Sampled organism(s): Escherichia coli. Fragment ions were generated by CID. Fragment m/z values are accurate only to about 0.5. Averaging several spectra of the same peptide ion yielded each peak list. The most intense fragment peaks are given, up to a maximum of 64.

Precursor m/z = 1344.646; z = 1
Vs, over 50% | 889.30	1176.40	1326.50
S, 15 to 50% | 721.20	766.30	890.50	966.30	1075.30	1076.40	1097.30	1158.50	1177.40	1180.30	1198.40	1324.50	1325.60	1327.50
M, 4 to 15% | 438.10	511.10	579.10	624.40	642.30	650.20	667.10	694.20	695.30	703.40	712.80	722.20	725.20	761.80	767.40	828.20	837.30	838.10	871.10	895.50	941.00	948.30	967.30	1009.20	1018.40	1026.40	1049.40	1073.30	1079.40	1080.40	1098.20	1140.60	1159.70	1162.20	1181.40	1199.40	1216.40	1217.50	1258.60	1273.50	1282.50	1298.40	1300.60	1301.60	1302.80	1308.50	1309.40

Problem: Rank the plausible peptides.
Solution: APTGEPAAAAEMTK
Reliability: confident

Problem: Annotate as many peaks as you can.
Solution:
- y6, 650.20
- b8, 695.30
- y7, 721.20
- y7 isotope, 722.20
- b9, 766.30
- b9 isotope, 767.40
- b10, 837.30
- y9, 889.30
- b11-H2O, 948.30
- b11, 966.30
- b11 isotope, 967.30
- y10, 1018.40
- y11, 1075.30
- y11 isotope, 1076.40
- b12-H2O, 1079.40
- b12, 1097.30
- b12 isotope, 1098.20
- y12-H2O, 1158.50
- y12-H2O isotope, 1159.70
- y12, 1176.40
- y12 isotope, 1177.40
- b13-H2O, 1180.30
- b13-H2O isotope, 1181.40
- b13, 1198.40
- b13 isotope, 1199.40
- y13, 1273.50
- prec-H2O, 1326.50